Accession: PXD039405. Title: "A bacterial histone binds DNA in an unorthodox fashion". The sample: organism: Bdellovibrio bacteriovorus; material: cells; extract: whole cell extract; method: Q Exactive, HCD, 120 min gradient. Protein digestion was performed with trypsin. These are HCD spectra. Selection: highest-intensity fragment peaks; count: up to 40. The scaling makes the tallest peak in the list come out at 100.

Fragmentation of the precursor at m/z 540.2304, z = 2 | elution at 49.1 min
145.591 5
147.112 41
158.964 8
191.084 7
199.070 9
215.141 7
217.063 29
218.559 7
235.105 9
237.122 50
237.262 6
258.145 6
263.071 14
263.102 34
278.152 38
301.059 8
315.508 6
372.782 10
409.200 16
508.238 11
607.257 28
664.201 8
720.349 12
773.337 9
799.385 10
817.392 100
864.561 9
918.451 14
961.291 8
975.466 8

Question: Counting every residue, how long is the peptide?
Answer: It has 9 residues.

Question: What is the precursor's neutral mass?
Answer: First m/z − 1.00728, then × 2: 1078.446 Da.

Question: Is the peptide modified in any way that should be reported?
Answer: Yes, the peptide is modified: oxidation on M1.

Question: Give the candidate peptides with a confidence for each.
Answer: M[Oxidation]DPLSDEEK
Reliability: probable

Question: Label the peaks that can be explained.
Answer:
- 147.112: y1
- 199.070: b2-CH4SO
- 258.145: y2-H2O
- 263.071: b2
- 409.200: y7²⁺
- 607.257: y5
- 720.349: y6
- 799.385: y7-H2O
- 817.392: y7

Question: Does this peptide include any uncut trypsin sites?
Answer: No missed cleavages.

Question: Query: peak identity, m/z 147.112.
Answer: At m/z 147.112: y1, corresponding to the last residue (K), charge 1+.

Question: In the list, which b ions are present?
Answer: b2.

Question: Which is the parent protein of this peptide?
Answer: Uncharacterized protein (Bd3018, Q6MIX7, Bdellovibrio bacteriovorus), residues 102 to 110.